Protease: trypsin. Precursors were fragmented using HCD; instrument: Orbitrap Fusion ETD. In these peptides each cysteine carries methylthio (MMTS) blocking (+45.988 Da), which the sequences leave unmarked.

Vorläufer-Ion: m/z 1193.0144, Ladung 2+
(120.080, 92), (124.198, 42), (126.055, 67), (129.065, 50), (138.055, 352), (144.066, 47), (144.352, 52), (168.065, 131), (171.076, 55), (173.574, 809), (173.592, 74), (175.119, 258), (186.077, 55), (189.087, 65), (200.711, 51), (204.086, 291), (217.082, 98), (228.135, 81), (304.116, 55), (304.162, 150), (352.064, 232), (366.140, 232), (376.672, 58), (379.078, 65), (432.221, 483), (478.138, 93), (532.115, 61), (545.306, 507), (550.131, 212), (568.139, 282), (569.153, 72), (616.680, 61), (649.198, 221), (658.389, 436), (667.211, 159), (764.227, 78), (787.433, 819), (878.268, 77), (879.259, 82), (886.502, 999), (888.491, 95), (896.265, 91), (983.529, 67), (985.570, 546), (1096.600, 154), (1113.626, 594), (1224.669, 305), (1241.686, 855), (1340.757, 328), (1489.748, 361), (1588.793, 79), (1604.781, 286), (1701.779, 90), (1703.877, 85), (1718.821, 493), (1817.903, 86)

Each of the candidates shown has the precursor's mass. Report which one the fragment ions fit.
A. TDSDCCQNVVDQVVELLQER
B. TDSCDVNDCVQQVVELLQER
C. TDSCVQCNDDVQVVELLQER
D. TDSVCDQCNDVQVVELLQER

B
Match counts for b and y ions: 13 for A, 19 for B, 11 for C and 13 for D.

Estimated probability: 0.99
Ion assignments:
175.119: y1 +R
304.162: y2 +E
432.221: y3 +Q
545.306: y4 +L
658.389: y5 +L
787.433: y6 +E
886.502: y7 +V
985.570: y8 +V
1113.626: y9 +Q
1241.686: y10 +Q
1340.757: y11 +V
1489.748: y12 +C
1604.781: y13 +D
1718.821: y14 +N
1817.903: y15 +V
217.082: b2 +TD
304.116: b3 +S
568.139: b5 +CD
667.211: b6 +V
1096.600: y9-NH3
1224.669: y10-NH3
550.131: b5-H2O
649.198: b6-H2O
764.227: b7-NH3
878.268: b8-H2O
879.259: b8-NH3
189.087: a2
228.135: internal VQ
352.064: internal DSC